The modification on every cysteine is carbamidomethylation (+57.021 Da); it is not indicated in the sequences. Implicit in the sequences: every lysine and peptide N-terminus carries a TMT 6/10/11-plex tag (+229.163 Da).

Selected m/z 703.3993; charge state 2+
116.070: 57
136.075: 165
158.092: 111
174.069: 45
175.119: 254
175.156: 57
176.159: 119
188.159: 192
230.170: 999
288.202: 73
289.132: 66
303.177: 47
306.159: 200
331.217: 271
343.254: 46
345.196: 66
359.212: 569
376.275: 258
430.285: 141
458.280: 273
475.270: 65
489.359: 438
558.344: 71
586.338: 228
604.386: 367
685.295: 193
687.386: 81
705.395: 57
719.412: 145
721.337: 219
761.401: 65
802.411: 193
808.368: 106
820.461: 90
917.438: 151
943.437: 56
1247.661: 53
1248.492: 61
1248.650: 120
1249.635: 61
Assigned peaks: y1 +K = 376.275, y2 +L = 489.359, y3 +D = 604.386, y4 +N[Deamidated] = 719.412, y5 +T = 820.461, b1 +E = 359.212, b2 +V = 458.280, b3 +Q = 586.338, b4 +T = 687.386, b5 +N[Deamidated] = 802.411, b6 +D = 917.438, a1 = 331.217, a2 = 430.285, a3 = 558.344, whole tag = 230.170
Sequences that fit:
1. EVQTN[Deamidated]DLK - 0.99
Elemental formula: C55[13C]8H106N12[15N]2O21 | Precursor error: -1.8 ppm | Intensity explained: 63% | Bonds covered: 7 of 7 | From protein: Small ribosomal subunit protein eS1 (RPS3A, P61247) | Protein's organism: Homo sapiens | Measured neutral mass: 1404.784 Da | Order not fixed by the main ion series: none

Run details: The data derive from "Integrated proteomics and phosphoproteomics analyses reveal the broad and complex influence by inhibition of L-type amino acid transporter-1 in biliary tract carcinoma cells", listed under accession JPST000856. The sample is from Homo sapiens. The digest was prepared with trypsin. Instrument: Q Exactive.